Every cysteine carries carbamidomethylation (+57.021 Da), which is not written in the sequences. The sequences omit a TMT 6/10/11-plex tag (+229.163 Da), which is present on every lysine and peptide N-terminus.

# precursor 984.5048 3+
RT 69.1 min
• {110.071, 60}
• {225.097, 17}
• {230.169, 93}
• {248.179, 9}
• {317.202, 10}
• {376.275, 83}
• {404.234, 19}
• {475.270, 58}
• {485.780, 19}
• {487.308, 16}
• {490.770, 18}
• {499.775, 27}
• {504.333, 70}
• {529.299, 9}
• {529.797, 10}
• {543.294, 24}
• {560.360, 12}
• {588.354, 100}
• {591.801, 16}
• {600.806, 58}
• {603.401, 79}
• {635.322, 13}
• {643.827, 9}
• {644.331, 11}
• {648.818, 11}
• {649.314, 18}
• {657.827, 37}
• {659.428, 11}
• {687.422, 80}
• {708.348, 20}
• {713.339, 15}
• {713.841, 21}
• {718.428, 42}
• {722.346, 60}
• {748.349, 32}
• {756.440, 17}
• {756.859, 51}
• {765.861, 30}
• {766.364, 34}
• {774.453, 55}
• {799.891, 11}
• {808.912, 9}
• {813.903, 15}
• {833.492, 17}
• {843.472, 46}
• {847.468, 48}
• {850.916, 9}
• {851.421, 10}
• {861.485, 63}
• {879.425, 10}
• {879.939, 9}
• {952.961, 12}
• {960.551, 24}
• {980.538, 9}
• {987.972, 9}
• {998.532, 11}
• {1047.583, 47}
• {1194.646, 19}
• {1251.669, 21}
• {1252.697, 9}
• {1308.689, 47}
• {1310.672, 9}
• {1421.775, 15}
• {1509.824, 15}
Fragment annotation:
- 376.275: y1 +K
- 504.333: y2 +Q
- 603.401: y3 +V
- 718.428: y4 +D
- 847.468: y5 +E
- 960.551: y6 +I
- 1047.583: y7 +S
- 1194.646: y8 +F
- 1251.669: y9 +G
- 1308.689: y10 +G
- 1421.775: y11 +L
- 317.202: b1 +S
- 404.234: b2 +S
- 475.270: b3 +A
- 588.354: b4 +L
- 687.422: b5 +V
- 774.453: b6 +S
- 861.485: b7 +S
- 998.532: b8 +H
- 499.775: b8++
- 543.294: b9++ +S
- 600.806: b10++ +D
- 657.827: b11++ +N
- 722.346: b12++ +E
- 765.861: b13++ +S
- 850.916: b15++ +LG
- 879.425: b16++ +G
- 952.961: b17++ +F
- 487.308: y2-NH3
- 756.440: b6-H2O
- 843.472: b7-H2O
- 980.538: b8-H2O
- 490.770: b8-H2O++
- 591.801: b10-H2O++
- 648.818: b11-H2O++
- 649.314: b11-NH3++
- 713.339: b12-H2O++
- 713.841: b12-NH3++
- 756.859: b13-H2O++
- 987.972: b18-NH3++
- 560.360: a4
- 659.428: a5
- 833.492: a7
- 225.097: internal SH
- 110.071: immonium H
- 230.169: intact tag
- 766.364: b13++ isotope
- 851.421: b15++ isotope
Suggested sequence: SSALVSSHSDNESLGGFSIEDVQK (prob. 99%)
Modified residues: only the fixed ones | Calculated mass: 2950.4926 Da | Precursor mass error: +0.0 ppm | Bond coverage: 23 of 23 | Measured neutral mass: 2950.493 Da | Residues whose order the peaks leave open: none

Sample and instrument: Species in the dataset: Homo sapiens and Mus musculus. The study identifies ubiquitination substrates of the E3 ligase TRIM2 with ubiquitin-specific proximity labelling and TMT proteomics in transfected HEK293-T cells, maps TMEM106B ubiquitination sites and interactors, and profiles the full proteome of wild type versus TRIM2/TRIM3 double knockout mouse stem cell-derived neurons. Conditions of this sample: method: TMT isobaric labelling, high pH reversed-phase fractionation, nanoLC-MS/MS DDA; fraction: fraction 11. Enzymatic digestion was performed using trypsin. Fragmented using HCD.